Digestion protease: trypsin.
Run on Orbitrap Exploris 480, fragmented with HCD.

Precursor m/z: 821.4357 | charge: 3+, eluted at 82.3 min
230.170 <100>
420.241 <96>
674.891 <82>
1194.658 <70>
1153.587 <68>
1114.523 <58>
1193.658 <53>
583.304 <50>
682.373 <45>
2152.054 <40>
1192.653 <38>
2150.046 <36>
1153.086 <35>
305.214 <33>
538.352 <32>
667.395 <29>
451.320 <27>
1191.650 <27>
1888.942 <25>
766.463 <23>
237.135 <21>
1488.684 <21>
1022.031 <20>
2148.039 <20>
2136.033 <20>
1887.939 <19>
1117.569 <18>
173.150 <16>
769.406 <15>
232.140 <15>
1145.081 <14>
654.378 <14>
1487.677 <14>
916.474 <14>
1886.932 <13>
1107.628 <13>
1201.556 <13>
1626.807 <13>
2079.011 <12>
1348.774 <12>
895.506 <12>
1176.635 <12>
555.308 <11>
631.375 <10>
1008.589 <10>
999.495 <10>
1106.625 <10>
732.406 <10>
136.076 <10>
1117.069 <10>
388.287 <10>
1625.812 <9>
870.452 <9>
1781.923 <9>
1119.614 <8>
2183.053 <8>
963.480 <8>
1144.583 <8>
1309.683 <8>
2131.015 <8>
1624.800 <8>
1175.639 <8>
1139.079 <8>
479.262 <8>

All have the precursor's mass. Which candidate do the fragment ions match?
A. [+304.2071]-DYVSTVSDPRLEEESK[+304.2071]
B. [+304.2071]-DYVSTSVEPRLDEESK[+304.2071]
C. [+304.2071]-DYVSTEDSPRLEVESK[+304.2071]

Answer: C

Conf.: 99%
Annotated peaks:
- Y immonium, 136.076
- tag ion, 305.214
- b1, 420.241
- y1, 451.320
- y2, 538.352
- a2, 555.308
- b2, 583.304
- y8^2, 631.375
- a3, 654.378
- y3, 667.395
- y9^2, 674.891
- b3, 682.373
- y10^2, 732.406
- y4, 766.463
- b4, 769.406
- b5, 870.452
- y5, 895.506
- b6, 999.495
- y6, 1008.589
- y15^2, 1022.031
- b7, 1114.523
- b8, 1201.556
- y9, 1348.774